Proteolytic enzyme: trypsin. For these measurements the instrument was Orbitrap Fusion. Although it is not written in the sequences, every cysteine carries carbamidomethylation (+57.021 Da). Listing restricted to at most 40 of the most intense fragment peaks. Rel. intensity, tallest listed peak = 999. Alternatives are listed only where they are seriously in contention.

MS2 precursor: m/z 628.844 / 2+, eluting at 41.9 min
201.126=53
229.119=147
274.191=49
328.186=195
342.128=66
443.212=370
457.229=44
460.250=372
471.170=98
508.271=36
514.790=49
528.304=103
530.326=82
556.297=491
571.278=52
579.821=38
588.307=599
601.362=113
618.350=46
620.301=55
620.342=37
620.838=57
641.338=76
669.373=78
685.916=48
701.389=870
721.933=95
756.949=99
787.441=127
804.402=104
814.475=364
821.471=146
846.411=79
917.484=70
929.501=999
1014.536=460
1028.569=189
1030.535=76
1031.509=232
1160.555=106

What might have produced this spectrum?
* DLVDILQGEVR (0.99)

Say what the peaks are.
ion	m/z
b2	229.119
b3	328.186
b4	443.212
y4	460.250
y9^2	514.790
a5	528.304
b5	556.297
y5-NH3	571.278
y5	588.307
b6	669.373
y6	701.389
y7	814.475
y8	929.501
y9	1028.569

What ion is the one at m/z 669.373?
mz=669.373; ion=b6; description=the first 6 residues (DLVDIL), charge 1+

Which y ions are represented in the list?
y4, y5, y6, y7, y8 and y9.